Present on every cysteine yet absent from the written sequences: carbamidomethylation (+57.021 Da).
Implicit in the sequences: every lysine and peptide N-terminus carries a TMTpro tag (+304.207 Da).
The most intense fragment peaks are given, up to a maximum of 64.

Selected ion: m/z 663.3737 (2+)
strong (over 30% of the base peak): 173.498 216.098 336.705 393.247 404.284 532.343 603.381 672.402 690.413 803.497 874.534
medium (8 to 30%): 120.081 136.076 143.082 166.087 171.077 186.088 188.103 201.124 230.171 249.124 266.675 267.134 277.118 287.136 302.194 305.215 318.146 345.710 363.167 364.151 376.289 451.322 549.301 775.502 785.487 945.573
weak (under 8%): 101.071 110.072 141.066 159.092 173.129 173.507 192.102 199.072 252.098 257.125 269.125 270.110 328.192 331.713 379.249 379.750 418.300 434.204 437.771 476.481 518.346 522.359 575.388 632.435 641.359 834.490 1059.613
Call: VQASLAANTF (0.99)
Formula: C53[13C]7H97N13[15N]2O18 | Theoretical neutral mass: 1324.7312 Da | Intensity explained: 62% | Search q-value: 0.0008 | Protein match: Transcription factor BTF3 (Btf3, Q64152) | Position in protein: 121-130 | Taxon: Mus musculus | Specificity: one end was not made by the enzyme
Peak annotations:
b4 690.41
b4-H2O 672.40
b1 404.28
b6 874.53
b3 603.38
b5 803.50
b2 532.34
int(NT) 216.10
y3-H2O 363.17
imm F 120.08
y2-H2O 249.12
b5-H2O 785.49
y3-NH3 364.15
y2 267.13
b7 945.57
a1 376.29
y1 166.09
int(AA) 143.08
int(NT-CO) 188.10
int(AN) 186.09
intact tag 305.22
a5 775.50
int(QAS) 287.14
int(SL) 201.12
b8 1059.61
int(SL-CO) 173.13
a3 575.39
int(AAN) 257.13
int(QAS-H2O) 269.13
imm Q 101.07
y4-H2O 434.20

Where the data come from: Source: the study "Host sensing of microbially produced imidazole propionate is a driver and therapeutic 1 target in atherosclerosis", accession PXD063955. Sample from Mus musculus. Digested with trypsin. MS instrument: Orbitrap Fusion | fragmentation: HCD.